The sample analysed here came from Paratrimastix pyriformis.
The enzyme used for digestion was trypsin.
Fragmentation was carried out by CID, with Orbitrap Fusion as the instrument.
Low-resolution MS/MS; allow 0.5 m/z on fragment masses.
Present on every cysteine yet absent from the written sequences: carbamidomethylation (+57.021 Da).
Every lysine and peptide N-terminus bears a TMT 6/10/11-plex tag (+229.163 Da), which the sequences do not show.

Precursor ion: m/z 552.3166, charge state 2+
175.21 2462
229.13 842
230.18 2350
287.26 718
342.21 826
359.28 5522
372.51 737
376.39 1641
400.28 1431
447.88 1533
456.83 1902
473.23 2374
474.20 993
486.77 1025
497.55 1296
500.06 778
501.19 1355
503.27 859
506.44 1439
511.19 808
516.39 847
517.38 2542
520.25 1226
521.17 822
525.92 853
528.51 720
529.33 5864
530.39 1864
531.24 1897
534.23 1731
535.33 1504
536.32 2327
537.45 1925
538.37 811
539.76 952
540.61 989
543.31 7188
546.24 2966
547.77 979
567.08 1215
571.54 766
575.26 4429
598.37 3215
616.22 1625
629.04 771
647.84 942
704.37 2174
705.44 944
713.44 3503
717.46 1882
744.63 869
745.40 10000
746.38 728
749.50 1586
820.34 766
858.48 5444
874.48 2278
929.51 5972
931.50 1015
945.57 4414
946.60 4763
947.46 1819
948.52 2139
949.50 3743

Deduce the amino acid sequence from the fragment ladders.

Neutral mass 1102.619 Da (precursor m/z 552.3166, 2+).

In the y series, reading runs from the C-terminus and begins at water plus a proton (19.018):
y1 175.21: +156.19 = R
y3 359.28: +184.07 = a gap that could be A + L/I, or P + S
y5 575.26: +215.98 = a gap that could be D + T, or E + S
y6 704.37: +129.11 = E
MH+ - last y ion: 399.26 = a gap that could be A + V, or G + L/I, after taking off the terminal +229.16

Take a proton (1.007) as the start and read the b series from the N-terminus:
b1 287.26: +286.25 = G with the terminal +229.16
b2 400.28: +113.02 = L/I
b3 529.33: +129.05 = E
b5 745.40: +216.07 = a gap that could be D + T, or E + S
b6 858.48: +113.08 = L/I
b7 929.51: +71.03 = A
Spacing between the final b ion and MH+ minus water: 156.11 = R

The steps fix GLE[216.07]LAR, where a mass stands for residues that they leave open. L is written for L/I.

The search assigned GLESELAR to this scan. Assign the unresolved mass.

Gap 216.07 -> SE (216.075)
Peptide mass: 1102.619 Da (calculated).

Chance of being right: 99%
Annotated peaks:
y1+	175.21
y2-NH3+	229.13
b1+	287.26
y3-NH3+	342.21
y3+	359.28
b2+	400.28
b3+	529.33
b3+ isotope	530.39
precursor-H2O++	543.31
y5+	575.26
b4-H2O+	598.37
y6+	704.37
y6+ isotope	705.44
b5+	745.40
b5+ isotope	746.38
b6+	858.48
b7+	929.51